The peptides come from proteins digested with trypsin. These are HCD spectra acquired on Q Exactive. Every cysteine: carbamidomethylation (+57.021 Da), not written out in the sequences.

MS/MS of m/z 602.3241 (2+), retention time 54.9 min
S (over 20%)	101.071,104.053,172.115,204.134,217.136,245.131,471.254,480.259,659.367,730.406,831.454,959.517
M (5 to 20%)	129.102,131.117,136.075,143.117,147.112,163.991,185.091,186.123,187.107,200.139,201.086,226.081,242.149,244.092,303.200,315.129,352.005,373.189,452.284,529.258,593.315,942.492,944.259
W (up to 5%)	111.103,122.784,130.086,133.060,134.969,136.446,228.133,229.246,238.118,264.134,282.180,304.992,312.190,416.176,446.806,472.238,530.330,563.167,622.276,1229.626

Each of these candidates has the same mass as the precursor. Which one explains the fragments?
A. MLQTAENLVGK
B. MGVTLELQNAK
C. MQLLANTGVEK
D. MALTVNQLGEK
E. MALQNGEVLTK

The peptide is MLQTAENLVGK (A). Matches among the b and y ions: 11 for A, 1 for B, 3 for C, 1 for D and 1 for E.

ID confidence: firm, 99%
Assignments: 101.071 imm. Q, 104.053 imm. M, 129.102 y1-H2O, 130.086 y1-NH3, 147.112 y1, 186.123 y2-H2O, 187.107 y2-NH3, 200.139 int NL-CO, 201.086 int AE, 204.134 y2, 217.136 a2, 226.081 int EN-H2O, 228.133 int NL, 242.149 int LQ, 244.092 int EN, 245.131 b2, 303.200 y3, 315.129 int AEN, 373.189 b3, 416.176 int TAEN, 471.254 y9-H2O²⁺, 480.259 y9²⁺, 530.330 y5, 593.315 prec-H2O²⁺, 659.367 y6, 730.406 y7, 831.454 y8, 942.492 y9-NH3, 959.517 y9